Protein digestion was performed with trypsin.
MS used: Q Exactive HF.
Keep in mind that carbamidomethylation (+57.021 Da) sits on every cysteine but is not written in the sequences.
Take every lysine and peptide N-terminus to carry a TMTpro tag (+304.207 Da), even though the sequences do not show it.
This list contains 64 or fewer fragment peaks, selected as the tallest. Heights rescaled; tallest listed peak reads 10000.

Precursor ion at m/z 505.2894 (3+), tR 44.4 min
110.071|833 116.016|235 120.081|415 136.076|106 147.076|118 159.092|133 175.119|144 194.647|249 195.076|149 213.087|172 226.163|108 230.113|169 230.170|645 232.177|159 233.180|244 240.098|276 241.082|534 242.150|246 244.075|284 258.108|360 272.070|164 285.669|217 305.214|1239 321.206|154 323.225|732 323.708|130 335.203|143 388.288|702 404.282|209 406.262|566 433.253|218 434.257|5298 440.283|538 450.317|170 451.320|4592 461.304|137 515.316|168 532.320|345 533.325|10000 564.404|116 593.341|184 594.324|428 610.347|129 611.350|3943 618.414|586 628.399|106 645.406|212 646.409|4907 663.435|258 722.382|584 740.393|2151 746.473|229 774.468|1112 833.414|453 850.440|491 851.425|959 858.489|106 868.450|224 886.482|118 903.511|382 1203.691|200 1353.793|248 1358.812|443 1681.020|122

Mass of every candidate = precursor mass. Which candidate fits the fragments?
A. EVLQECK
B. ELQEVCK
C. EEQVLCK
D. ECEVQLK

A, which is EVLQECK.

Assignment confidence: very strong, 99%
Matched peaks: 451.320 is y1 +K | 226.163 is y1^2 | 611.350 is y2 +C | 740.393 is y3 +E | 868.450 is y4 +Q | 434.257 is b1 +E | 533.325 is b2 +V | 646.409 is b3 +L | 774.468 is b4 +Q | 903.511 is b5 +E | 593.341 is y2-18 | 594.324 is y2-17 | 722.382 is y3-18 | 850.440 is y4-18 | 851.425 is y4-17 | 515.316 is b2-18 | 628.399 is b3-18 | 886.482 is b5-17 | 406.262 is a1 | 618.414 is a3 | 746.473 is a4 | 230.113 is internal QE-28 | 240.098 is internal QE-18 | 242.150 is internal LQ | 258.108 is internal QE | 305.214 is cleaved tag